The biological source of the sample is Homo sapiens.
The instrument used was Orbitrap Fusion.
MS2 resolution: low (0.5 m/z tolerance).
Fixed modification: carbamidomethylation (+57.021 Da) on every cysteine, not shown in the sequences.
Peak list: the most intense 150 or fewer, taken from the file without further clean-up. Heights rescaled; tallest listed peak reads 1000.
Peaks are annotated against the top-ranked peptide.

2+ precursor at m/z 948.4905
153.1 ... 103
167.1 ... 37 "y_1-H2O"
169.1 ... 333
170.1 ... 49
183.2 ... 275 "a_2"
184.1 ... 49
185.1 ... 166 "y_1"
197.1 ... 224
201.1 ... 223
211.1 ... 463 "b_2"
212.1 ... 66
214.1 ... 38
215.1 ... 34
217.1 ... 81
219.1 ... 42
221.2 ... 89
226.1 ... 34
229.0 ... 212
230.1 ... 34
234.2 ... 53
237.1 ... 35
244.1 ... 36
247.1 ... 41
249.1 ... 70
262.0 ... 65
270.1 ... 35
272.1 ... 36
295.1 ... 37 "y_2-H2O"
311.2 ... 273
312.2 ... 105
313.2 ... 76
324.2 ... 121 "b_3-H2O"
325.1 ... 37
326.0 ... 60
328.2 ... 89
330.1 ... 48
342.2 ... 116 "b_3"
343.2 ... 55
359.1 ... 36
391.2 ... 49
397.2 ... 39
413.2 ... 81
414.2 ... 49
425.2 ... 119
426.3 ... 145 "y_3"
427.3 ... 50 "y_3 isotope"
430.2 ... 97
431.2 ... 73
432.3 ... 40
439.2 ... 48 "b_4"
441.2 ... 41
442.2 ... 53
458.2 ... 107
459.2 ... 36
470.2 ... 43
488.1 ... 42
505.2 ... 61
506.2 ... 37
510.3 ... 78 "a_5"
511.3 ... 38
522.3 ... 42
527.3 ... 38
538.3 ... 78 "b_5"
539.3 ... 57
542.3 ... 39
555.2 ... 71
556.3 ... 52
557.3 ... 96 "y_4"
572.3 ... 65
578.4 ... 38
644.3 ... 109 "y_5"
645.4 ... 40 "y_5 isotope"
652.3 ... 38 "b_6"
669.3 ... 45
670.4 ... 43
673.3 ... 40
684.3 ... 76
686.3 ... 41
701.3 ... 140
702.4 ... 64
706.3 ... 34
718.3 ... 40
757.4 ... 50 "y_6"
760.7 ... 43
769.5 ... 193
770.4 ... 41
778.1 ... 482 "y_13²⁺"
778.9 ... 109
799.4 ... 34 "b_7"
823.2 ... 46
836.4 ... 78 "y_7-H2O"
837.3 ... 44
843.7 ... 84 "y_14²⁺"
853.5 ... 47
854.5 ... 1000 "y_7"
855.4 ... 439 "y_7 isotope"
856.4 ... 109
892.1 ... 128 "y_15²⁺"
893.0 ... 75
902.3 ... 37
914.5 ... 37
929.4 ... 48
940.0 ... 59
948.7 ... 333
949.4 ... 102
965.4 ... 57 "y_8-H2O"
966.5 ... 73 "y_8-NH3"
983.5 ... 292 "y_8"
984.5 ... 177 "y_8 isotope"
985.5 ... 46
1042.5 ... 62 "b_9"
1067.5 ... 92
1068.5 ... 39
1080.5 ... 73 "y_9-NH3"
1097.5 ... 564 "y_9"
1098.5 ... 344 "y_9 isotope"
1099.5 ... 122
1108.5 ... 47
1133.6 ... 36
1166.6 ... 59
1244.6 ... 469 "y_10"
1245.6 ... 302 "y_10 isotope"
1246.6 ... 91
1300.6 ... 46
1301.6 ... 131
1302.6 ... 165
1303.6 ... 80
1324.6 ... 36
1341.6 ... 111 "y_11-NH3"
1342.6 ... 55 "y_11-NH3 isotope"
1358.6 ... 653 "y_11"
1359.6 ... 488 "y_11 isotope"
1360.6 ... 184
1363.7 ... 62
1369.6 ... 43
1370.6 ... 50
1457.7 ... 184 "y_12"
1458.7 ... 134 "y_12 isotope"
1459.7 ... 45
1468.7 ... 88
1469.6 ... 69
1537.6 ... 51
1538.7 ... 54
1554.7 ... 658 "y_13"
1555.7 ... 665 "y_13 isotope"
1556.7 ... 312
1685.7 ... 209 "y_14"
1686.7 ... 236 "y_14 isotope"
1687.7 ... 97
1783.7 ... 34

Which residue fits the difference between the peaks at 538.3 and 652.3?
The gap comes to 114.0. The residue that fits is asparagine (N), residue mass 114.0.

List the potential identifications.
IPMPVNFNEPLSMLQR[+10.0083] (99%)

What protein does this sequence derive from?
Oxysterol-binding protein 1 (OSBP, P22059), residues 434 to 449 (other genes whose proteins hold it: 1).

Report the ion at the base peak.
m/z 854.5 is due to y_7, that is, the last 7 residues (PLSMLQR), charge 1+.